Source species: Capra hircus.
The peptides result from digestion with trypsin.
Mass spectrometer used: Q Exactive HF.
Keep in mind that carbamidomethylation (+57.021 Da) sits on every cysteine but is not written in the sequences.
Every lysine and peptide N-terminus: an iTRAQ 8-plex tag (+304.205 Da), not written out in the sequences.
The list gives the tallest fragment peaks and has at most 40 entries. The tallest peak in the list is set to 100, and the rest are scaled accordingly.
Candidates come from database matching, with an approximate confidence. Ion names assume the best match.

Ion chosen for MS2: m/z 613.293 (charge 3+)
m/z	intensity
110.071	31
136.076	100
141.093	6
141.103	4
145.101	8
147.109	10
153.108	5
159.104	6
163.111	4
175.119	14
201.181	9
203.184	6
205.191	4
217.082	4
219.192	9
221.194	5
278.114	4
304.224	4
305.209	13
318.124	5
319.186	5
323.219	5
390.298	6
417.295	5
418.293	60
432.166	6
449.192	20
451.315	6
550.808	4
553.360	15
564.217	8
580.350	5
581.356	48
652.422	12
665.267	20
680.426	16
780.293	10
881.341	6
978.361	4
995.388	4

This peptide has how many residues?
Length: 12 residues.

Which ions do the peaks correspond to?
136.076 imm Y, 175.119 y1, 217.082 internal-TD, 278.114 internal-YN, 318.124 y2-NH3, 390.298 a1, 418.293 b1, 432.166 y3-NH3, 449.192 y3, 553.360 a2, 564.217 y4, 581.356 b2, 665.267 y5, 680.426 b3, 780.293 y6, 881.341 y7, 978.361 y8-NH3, 995.388 y8

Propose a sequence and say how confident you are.
LYVYNTDTDNCR
Certainty: 0.99